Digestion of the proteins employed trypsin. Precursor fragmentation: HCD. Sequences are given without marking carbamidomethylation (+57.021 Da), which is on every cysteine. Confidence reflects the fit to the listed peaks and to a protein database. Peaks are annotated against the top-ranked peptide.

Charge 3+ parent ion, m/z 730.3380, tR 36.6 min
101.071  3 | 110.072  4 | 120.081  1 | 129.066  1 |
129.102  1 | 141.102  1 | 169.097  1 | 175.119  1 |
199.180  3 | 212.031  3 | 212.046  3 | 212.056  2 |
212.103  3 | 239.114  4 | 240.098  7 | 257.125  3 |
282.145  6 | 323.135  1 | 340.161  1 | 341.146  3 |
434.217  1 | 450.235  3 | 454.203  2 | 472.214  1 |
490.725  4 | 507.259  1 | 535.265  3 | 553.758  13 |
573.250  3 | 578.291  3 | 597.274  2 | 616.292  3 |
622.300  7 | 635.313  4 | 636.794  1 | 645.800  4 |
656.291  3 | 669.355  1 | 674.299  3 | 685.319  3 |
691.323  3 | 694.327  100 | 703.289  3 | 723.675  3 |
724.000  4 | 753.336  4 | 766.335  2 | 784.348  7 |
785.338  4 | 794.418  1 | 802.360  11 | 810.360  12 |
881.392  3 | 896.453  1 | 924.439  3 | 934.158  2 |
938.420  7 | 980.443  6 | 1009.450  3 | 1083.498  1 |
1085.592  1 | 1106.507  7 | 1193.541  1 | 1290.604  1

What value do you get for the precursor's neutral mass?
2187.992 Da [(m/z − 1.00728) × 3].

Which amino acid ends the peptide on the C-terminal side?
R (arginine).

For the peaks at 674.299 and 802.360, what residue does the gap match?
Observed difference: 128.061. Matching residue: glutamine (Q). Residue mass: 128.059.

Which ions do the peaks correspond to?
175.119 is y1, 434.217 is y4, 535.265 is y5, 622.300 is y6, 753.336 is y7, 810.360 is y8, 881.392 is y9, 938.420 is y10, 1009.450 is y11, 1106.507 is y12, 553.758 is y12++, 1193.541 is y13, 597.274 is y13++, 1290.604 is y14, 645.800 is y14++, 694.327 is y15++, 573.250 is b5, 674.299 is b6, 802.360 is b7, 1083.498 is b10, 636.794 is y14-H2O++, 685.319 is y15-H2O++, 169.097 is b2-H2O, 656.291 is b6-H2O, 784.348 is b7-H2O, 785.338 is b7-NH3, 129.066 is int. AG, 257.125 is int. AGAG, 282.145 is int. PPS, 450.235 is int. PPSPA, 507.259 is int. PPSPAG, 101.071 is immonium Q

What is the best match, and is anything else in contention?
VSEEQTQPPSPAGAGMSTAMGR
Confidence: firm
Other possibilities: none in contention

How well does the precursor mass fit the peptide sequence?
Computed m/z 730.3369, giving +1.5 ppm error.